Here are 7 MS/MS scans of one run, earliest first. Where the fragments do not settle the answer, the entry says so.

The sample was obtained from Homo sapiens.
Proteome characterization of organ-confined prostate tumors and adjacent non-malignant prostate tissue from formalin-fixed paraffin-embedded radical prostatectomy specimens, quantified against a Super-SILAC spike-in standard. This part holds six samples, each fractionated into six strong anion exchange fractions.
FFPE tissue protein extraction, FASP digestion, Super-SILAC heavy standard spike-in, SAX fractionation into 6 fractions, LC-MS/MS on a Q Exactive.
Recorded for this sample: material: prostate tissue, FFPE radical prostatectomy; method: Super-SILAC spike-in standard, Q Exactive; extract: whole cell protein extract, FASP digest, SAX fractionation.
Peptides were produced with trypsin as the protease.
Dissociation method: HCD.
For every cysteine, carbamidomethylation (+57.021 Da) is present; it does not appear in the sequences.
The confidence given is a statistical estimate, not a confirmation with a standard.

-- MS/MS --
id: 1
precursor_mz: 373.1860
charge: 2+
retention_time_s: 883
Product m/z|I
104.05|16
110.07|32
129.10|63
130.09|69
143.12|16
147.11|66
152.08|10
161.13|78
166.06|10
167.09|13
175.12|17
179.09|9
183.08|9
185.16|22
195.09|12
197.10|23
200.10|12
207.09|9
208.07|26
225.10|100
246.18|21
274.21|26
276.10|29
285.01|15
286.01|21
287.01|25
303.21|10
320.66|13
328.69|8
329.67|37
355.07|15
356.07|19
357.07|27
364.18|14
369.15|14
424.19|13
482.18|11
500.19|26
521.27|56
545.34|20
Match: SHSGMVK
ID confidence: 0.98
Mass error: -1.9 ppm
Explained intensity: 58%
Bond coverage: 5 of 6
Protein's organism: Homo sapiens
Precursor neutral mass: 744.357 Da
Order taken from the database: S3-G4
Ion assignments: 147.11 y1, 246.18 y2, 521.27 y5, 329.67 y6^2, 225.10 b2, 369.15 b4, 500.19 b5, 129.10 y1-H2O, 130.09 y1-NH3, 320.66 y6-H2O^2, 207.09 b2-H2O, 482.18 b5-H2O, 197.10 a2, 364.18 precursor-H2O^2, 276.10 internal-SGM, 104.05 Imm-M, 110.07 Imm-H

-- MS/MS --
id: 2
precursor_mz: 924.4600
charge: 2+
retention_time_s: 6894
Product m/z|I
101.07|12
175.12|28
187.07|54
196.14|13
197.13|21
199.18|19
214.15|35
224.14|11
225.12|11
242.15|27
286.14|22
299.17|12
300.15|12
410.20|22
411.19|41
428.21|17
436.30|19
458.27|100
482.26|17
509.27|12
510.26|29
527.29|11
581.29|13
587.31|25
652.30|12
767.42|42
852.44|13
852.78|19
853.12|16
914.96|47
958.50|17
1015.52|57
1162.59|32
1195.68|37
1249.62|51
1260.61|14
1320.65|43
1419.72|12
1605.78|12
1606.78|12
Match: QLGEVASFGGSNIEPSVR picked at isotope +1
ID confidence: 0.90
Explained intensity: 76%
Bond coverage: 11 of 17
Protein's organism: Homo sapiens
Precursor neutral mass: 1846.905 Da (M+1 peak)
Order taken from the database: Q1-L2, G10-I13, P15-V17
Ion assignments: 175.12 y1, 458.27 y4, 587.31 y5, 958.50 y9, 1015.52 y10, 1162.59 y11, 1249.62 y12, 1320.65 y13, 1419.72 y14, 1605.78 y16, 242.15 b2, 299.17 b3, 428.21 b4, 527.29 b5, 224.14 b2-H2O, 225.12 b2-NH3, 410.20 b4-H2O, 411.19 b4-NH3, 509.27 b5-H2O, 510.26 b5-NH3, 581.29 b6-NH3, 101.07 a1, 214.15 a2, 914.96 precursor-H2O^2, 187.07 internal-GE, 286.14 internal-GEV, 300.15 internal-LGE, 1606.78 y16 isotope

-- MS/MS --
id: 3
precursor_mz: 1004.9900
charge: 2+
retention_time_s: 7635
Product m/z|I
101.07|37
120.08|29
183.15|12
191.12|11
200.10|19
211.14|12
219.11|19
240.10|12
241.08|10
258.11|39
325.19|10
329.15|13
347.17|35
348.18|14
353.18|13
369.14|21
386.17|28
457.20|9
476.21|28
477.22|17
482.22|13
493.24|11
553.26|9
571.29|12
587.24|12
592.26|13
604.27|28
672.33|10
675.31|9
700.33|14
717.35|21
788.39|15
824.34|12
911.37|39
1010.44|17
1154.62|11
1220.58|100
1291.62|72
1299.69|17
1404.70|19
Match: FAQEQIAPLVSTMDENSK picked at isotope +1
ID confidence: 0.90
Explained intensity: 84%
Bond coverage: 12 of 17
Protein's organism: Homo sapiens
Precursor neutral mass: 2007.965 Da (M+1 peak)
Order taken from the database: F1-A2, P8-L9, T12-M13, N16-K18
Ion assignments: 348.18 y3, 477.22 y4, 592.26 y5, 824.34 y7, 911.37 y8, 1010.44 y9, 1220.58 y11, 1291.62 y12, 1404.70 y13, 219.11 b2, 347.17 b3, 476.21 b4, 604.27 b5, 717.35 b6, 788.39 b7, 553.26 y10-H2O^2, 587.24 b5-NH3, 700.33 b6-NH3, 191.12 a2, 183.15 internal-PL-CO, 200.10 internal-AQ, 211.14 internal-PL, 240.10 internal-QE-H2O, 258.11 internal-QE, 329.15 internal-AQE, 386.17 internal-QEQ, 457.20 internal-AQEQ, 101.07 Imm-Q, 120.08 Imm-F

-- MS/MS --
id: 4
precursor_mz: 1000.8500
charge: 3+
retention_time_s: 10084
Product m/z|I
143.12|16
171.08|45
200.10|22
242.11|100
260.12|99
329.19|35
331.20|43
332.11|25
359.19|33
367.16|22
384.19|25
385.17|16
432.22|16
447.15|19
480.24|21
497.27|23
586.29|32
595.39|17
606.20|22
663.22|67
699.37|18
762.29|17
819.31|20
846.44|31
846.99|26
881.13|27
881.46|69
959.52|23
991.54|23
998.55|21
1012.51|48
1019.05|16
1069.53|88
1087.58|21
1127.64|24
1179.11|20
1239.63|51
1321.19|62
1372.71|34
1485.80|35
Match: TSAVPSTSTMSQEPELLISGMEKPLPLR picked at isotope +1
ID confidence: 0.60
Precursor neutral mass: 2999.528 Da (M+1 peak)
Ion assignments: 595.39 y5, 846.99 y15^2, 1019.05 y18^2, 1321.19 y24^2, 260.12 b3, 359.19 b4, 171.08 b2-H2O, 242.11 b3-H2O, 331.20 a4

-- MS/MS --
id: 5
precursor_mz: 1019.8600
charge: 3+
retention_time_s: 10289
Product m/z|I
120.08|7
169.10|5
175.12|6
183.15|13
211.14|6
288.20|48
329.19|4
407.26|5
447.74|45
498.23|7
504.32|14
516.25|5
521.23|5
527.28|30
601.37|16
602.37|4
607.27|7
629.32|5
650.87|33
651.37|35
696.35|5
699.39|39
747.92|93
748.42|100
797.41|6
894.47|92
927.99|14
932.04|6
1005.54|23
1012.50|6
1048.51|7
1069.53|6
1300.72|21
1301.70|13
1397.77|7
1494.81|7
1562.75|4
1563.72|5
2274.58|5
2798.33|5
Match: ASGSFAPISQTPPSFSPPPPLVPPAPEDLR picked at isotope +1
ID confidence: 0.80
Also possible: ASGSFAPISQ(deam)TPPSFSPPPPLVPPAPEDLR (0.10)
A deamidated peptide is hard to tell from a heavier isotope of the unmodified one.
Protein's organism: Homo sapiens
Precursor neutral mass: 3056.558 Da (M+1 peak)
Ion assignments under the best match: 175.12 y1, 288.20 y2, 629.32 y5, 797.41 y7, 894.47 y8, 447.74 y8^2, 1300.72 y12, 650.87 y12^2, 1397.77 y13, 699.39 y13^2, 1494.81 y14, 747.92 y14^2, 1005.54 y19^2, 521.23 b6, 1562.75 b16, 169.10 internal-AP, 183.15 internal-PI-CO, 211.14 internal-PI, 407.26 internal-PPLV, 504.32 internal-PPPLV, 516.25 internal-PPSFS, 527.28 internal-PISQT, 601.37 internal-PPPPLV, 607.27 internal-PPAPED, 120.08 Imm-F, 651.37 y12^2 isotope, 748.42 y14^2 isotope

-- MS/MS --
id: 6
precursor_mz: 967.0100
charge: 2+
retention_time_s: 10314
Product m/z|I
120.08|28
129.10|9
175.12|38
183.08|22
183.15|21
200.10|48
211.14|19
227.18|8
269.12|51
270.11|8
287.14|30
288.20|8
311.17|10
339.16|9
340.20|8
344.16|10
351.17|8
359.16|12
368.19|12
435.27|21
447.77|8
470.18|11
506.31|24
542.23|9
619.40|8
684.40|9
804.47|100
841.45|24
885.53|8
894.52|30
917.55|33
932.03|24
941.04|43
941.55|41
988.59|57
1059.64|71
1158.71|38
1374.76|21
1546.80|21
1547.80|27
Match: AQSVGDSEVAAIGQLAFLR picked at isotope +1
ID confidence: 0.90
Explained intensity: 69%
Bond coverage: 14 of 18
Protein's organism: Homo sapiens
Precursor neutral mass: 1932.005 Da (M+1 peak)
Order taken from the database: A1-Q2, G5-D6, S7-E8, G13-Q14
Ion assignments: 175.12 y1, 288.20 y2, 435.27 y3, 506.31 y4, 619.40 y5, 804.47 y7, 917.55 y8, 988.59 y9, 1059.64 y10, 1158.71 y11, 1374.76 y13, 1546.80 y15, 200.10 b2, 287.14 b3, 183.08 b2-NH3, 269.12 b3-H2O, 270.11 b3-NH3, 368.19 b4-H2O, 359.16 internal-SVGD, 120.08 Imm-F, 1547.80 y15 isotope

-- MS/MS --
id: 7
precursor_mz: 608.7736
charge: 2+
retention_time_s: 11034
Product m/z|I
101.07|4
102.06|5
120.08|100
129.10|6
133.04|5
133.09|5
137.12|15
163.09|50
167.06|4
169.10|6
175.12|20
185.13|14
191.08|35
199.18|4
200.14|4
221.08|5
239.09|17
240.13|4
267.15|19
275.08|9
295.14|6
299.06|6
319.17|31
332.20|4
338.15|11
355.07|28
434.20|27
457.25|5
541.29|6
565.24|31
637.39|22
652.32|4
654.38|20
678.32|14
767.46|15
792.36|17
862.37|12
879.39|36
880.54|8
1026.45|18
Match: (carb)-FFSNLMDSGR
ID confidence: 0.99
Mass error: -1.3 ppm
Explained intensity: 62%
Bond coverage: 8 of 9
Protein's organism: Homo sapiens
Precursor neutral mass: 1215.533 Da
Order taken from the database: S8-G9
Ion assignments: 175.12 y1, 319.17 y3, 434.20 y4, 565.24 y5, 678.32 y6, 792.36 y7, 879.39 y8, 1026.45 y9, 191.08 b1, 338.15 b2, 862.37 y8-NH3, 163.09 a1, 120.08 Imm-F